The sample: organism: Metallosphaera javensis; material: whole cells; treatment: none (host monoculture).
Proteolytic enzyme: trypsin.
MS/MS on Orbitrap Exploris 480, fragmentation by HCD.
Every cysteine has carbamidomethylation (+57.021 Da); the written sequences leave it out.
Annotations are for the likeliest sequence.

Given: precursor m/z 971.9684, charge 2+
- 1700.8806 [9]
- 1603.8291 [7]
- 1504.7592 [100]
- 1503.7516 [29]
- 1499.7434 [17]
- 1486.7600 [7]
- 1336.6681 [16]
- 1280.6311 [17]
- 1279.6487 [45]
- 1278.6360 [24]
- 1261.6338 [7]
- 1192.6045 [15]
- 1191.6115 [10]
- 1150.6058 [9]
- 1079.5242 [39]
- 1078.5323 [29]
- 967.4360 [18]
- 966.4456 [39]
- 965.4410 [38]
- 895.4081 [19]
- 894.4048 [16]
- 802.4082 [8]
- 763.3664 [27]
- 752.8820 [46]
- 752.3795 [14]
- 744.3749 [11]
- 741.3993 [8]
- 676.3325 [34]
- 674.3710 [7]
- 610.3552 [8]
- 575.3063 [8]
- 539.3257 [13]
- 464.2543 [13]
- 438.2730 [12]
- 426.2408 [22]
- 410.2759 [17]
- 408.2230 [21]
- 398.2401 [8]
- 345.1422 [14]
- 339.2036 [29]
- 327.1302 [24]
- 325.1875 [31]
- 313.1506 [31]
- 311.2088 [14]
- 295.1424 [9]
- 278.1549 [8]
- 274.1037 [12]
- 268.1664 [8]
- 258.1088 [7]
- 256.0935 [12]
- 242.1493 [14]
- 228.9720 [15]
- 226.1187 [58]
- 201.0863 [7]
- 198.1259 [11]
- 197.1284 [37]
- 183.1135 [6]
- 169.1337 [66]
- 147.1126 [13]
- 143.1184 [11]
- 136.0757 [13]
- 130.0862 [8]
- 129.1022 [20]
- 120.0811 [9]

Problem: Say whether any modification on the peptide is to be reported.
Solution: No, there is none to report.

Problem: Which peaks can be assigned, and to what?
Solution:
| m/z | ion |
|---|---|
| 147.1126 | y1+ |
| 575.3063 | y5+ |
| 674.3710 | y6+ |
| 1150.6058 | y10+ |
| 1279.6487 | y11+ |
| 1336.6681 | y12+ |
| 1499.7434 | y13+ |
| 274.1037 | b3+ |
| 345.1422 | b4+ |
| 129.1022 | y1-H2O+ |
| 130.0862 | y1-NH3+ |
| 1261.6338 | y11-H2O+ |
| 256.0935 | b3-H2O+ |
| 327.1302 | b4-H2O+ |
| 136.0757 | imm Y |

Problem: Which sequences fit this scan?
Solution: DGTAVYGEYDVVVEIEGK (very high, 99%)
Likely interfering peptide: AGIPVPQSIIAMSPDSVMK [z=2] - b3+ 242.1493, y2+ 278.1549, b4+ 339.2036, b5+ 438.2730, y4+ 464.2543, y6+ 676.3325, y7+ 763.3664, y8+ 894.4048, y10+ 1078.5323, y11+ 1191.6115